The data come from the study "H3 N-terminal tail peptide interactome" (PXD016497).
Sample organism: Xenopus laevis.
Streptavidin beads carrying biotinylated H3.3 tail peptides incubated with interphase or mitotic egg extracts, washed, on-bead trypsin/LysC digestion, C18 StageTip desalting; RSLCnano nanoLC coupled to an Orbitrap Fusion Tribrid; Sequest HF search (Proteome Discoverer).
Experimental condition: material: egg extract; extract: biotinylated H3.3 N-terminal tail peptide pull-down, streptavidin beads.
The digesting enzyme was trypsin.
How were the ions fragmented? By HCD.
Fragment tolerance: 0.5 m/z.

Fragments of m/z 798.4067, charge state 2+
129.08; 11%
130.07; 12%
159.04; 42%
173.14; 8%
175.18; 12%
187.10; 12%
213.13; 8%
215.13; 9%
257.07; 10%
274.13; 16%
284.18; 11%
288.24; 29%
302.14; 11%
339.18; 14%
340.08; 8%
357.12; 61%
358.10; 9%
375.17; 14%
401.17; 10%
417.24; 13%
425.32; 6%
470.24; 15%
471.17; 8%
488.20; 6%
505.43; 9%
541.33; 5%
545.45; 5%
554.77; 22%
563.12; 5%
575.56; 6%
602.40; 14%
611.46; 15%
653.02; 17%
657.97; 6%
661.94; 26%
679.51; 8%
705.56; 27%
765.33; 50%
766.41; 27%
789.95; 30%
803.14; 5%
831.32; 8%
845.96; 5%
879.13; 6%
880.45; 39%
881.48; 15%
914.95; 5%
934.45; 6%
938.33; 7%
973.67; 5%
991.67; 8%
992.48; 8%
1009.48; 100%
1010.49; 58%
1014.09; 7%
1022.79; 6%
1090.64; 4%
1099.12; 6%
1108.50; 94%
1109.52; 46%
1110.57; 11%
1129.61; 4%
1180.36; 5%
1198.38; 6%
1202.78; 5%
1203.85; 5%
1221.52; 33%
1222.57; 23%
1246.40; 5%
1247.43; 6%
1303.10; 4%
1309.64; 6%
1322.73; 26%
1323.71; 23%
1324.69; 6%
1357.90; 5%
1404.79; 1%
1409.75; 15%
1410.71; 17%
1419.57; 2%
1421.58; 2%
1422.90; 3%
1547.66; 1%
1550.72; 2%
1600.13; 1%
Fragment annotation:
ion	m/z
y_1 +R	175.18
y_2 +L	288.24
y_3 +E	417.24
y_4 +K	545.45
y_5 +G	602.40
y_6 +Y	765.33
y_7 +D	880.45
y_8 +E	1009.48
y_8 2+	505.43
y_9 +V	1108.50
y_9 2+	554.77
y_10 +L	1221.52
y_10 2+	611.46
y_11 +T	1322.73
y_11 2+	661.94
y_12 +S	1409.75
y_12 2+	705.56
b_2 +WS	274.13
b_3 +T	375.17
b_4 +L	488.20
b_7 +VED	831.32
b_12	1421.58
y_9-H2O	1090.64
y_11-H2O 2+	653.02
b_2-NH3	257.07
b_3-H2O	357.12
b_4-H2O	470.24
b_12-NH3	1404.79
b_3-H2O M+1	358.10
y_6 M+1	766.41
y_7 M+1	881.48
y_8 M+1	1010.49
y_9 M+1	1109.52
y_10 M+1	1222.57
y_11 M+1	1323.71
y_12 M+1	1410.71
Proposed sequence: WSTLVEDYGKELR
Reliability: 99%
Calculated monoisotopic mass: 1594.7991 Da
Precursor error: -0.2 ppm
Share of listed intensity explained: 70%
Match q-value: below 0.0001
Observed mass: 1594.799 Da
Stretches of unproven order: none